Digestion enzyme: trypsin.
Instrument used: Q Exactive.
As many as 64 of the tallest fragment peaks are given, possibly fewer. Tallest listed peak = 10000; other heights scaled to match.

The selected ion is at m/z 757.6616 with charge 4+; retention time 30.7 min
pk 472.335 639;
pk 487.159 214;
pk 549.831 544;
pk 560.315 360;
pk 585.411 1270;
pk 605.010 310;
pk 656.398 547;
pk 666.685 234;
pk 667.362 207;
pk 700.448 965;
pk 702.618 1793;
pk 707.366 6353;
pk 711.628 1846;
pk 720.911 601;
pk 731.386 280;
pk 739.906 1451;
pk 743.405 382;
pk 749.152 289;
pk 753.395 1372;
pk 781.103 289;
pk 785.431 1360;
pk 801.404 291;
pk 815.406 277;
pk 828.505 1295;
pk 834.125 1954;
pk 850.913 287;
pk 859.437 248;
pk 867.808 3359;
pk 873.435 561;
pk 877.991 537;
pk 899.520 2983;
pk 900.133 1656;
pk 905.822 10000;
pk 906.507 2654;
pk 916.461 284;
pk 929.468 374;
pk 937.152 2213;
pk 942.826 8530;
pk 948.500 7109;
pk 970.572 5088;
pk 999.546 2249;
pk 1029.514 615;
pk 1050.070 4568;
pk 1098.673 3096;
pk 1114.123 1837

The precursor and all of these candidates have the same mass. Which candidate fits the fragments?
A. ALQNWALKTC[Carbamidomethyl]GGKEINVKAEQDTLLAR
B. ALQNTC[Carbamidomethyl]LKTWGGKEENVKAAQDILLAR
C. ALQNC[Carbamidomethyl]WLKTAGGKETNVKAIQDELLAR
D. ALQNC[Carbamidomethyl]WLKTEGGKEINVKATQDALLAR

B - ALQNTC[Carbamidomethyl]LKTWGGKEENVKAAQDILLAR. Per candidate, the matched b and y ions number 3 for A, 22 for B, 4 for C and 3 for D.

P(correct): 0.99
Peak assignments:
549.83  y10++
585.41  y5
656.40  y12++
666.69  y18+++
700.45  y6
711.63  y25++++
720.91  y13++
739.91  y26++++
753.40  precursor-NH3++++
785.43  y14++
801.40  b7
828.51  y7
834.13  y22+++
867.81  y23+++
877.99  y16++
899.52  y8
905.82  y24+++
906.51  y17++
948.50  y25+++
970.57  y9
999.55  y18++
1029.51  b18++
1050.07  y19++
1098.67  y10
1114.12  y20++